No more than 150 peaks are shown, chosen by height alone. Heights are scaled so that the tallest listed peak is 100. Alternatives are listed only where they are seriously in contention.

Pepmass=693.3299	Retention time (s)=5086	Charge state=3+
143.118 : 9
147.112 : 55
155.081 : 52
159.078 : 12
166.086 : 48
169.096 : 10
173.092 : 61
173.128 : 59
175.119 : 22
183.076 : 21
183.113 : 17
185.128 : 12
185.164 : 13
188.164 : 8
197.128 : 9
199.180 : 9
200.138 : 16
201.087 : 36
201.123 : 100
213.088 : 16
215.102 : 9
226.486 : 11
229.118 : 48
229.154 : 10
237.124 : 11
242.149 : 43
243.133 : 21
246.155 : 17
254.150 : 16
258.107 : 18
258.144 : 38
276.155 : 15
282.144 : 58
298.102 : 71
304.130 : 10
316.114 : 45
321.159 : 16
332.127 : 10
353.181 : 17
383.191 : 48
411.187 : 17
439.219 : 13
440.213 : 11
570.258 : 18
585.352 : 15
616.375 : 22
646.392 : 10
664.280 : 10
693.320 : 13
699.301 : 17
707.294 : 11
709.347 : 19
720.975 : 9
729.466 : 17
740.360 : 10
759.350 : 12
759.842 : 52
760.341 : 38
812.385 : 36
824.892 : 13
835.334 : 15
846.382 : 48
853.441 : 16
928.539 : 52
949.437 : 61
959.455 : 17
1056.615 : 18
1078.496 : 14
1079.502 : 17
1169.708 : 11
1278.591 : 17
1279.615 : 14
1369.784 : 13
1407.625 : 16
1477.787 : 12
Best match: EADLLQESLEHIEMYEK picked at isotope +1 [probable]
Modifications: none
Formula: C90H141N21O33S
Theoretical neutral mass: 2075.9721 Da
Matched intensity: 37%
From protein: N-alpha-acetyltransferase 16, NatA auxiliary subunit (NAA16, Q6N069)
Protein's organism: Homo sapiens
Precursor neutral mass: 2076.968 Da (M+1 peak)
Residues the ladder does not order: E1-A2, L5-E7, S8-L9
Ion assignments: 147.112 y1, 173.092 a2, 183.076 b2-H2O, 201.087 b2, 258.144 y2-H2O, 276.155 y2, 298.102 b3-H2O, 316.114 b3, 411.187 b4-H2O, 439.219 y3, 570.258 y4, 699.301 y5, 759.350 y12-H2O^2, 759.842 y12-NH3^2, 760.341 y12-NH3^2 iso1, 812.385 y6, 824.892 y13^2, 949.437 y7, 1078.496 y8, 1079.502 y8 iso1, 1278.591 y10

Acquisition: This sample is of Homo sapiens origin. Sample conditions: clinical group: rheumatoid arthritis; material: CD4+ T cells; treatment: tocilizumab; time: 4 months; method: LC-MS/MS Q Exactive. The peptides come from proteins digested with trypsin. Fragmentation mode: HCD.